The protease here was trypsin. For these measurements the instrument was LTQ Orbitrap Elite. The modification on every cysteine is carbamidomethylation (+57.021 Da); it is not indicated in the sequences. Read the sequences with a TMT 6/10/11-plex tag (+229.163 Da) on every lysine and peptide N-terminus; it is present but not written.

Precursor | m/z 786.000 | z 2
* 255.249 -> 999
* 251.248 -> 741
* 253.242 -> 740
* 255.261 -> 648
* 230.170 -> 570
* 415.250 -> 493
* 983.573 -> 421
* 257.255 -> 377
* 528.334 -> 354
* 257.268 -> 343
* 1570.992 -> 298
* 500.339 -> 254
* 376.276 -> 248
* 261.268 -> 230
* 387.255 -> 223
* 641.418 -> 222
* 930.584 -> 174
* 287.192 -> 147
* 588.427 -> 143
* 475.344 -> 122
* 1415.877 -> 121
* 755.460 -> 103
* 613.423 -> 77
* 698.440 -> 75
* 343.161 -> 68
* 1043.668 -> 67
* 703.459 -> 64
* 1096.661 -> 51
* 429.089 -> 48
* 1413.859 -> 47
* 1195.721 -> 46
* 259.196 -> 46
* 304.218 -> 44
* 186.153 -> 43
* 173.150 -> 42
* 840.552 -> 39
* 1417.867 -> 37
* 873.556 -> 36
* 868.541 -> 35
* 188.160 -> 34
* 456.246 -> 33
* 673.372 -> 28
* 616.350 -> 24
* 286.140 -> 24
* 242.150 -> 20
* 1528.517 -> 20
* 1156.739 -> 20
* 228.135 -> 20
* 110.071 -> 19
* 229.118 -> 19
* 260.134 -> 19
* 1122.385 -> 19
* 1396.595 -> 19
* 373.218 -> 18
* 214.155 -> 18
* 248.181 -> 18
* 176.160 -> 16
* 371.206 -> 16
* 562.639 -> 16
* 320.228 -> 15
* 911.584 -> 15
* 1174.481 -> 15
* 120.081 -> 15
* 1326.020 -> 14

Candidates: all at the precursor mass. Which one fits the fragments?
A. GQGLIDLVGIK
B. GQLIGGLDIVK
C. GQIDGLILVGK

The peptide is GQLIGGLDIVK (B). Tally of matched b and y ions: 7 for A, 17 for B and 7 for C.

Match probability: 99%
Ions assigned: 376.28: y1 +K, 475.34: y2 +V, 588.43: y3 +I, 703.46: y4 +D, 873.56: y6 +GL, 930.58: y7 +G, 1043.67: y8 +I, 287.19: b1 +G, 415.25: b2 +Q, 528.33: b3 +L, 641.42: b4 +I, 698.44: b5 +G, 755.46: b6 +G, 868.54: b7 +L, 983.57: b8 +D, 1096.66: b9 +I, 1195.72: b10 +V, 259.20: a1, 387.26: a2, 500.34: a3, 613.42: a4, 840.55: a7, 1570.99: prec, 228.14: IGG internal, 286.14: GLD internal, 343.16: GGLD internal, 230.17: whole tag